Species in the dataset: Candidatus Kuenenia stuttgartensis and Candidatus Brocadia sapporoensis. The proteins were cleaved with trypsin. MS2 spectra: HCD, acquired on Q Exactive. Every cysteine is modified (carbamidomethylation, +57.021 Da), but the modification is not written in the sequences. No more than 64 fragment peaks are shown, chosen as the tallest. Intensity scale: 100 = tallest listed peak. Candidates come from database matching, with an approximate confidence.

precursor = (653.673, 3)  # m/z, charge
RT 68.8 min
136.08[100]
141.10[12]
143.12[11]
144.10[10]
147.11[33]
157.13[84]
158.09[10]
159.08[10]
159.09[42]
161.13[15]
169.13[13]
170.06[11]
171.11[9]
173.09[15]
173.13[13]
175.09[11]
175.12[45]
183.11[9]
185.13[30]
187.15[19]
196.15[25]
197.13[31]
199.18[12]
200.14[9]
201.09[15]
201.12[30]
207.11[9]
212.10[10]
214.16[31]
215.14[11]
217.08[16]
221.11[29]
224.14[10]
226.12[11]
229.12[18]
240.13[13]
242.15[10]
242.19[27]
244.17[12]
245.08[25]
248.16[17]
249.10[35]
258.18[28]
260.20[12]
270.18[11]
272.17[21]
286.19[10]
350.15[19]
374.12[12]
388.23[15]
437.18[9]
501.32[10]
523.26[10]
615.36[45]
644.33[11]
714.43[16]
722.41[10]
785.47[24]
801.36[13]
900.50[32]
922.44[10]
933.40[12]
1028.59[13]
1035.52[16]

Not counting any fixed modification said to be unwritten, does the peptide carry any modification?
No reportable modification.

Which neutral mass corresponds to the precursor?
It is 1957.997 Da, since (m/z − 1.00728) × 3 gives that value.

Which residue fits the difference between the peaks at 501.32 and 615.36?
They sit 114.04 apart, and that matches asparagine (N) (residue mass 114.04).

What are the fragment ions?
175.12 y1+ +R, 388.23 y3+ +VN, 501.32 y4+ +L, 615.36 y5+ +N, 714.43 y6+ +V, 785.47 y7+ +A, 900.50 y8+ +D, 1028.59 y9+ +K, 242.15 b2+ +QI, 158.09 y1-NH3+, 224.14 b2-H2O+, 214.16 a2+

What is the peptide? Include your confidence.
QIAEQTMEKDAVNLVNR
Estimated confidence: 0.99

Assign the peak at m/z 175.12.
The ion y1+ gives the peak at m/z 175.12; it corresponds to the last residue (R), charge 1+.

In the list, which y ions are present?
y1, y3, y4, y5, y6, y7, y8 and y9.

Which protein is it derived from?
Ribulose-phosphate 3-epimerase (Rpe, Q1PZ79, Kuenenia stuttgartiensis), residues 216 to 232.

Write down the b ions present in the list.
b2.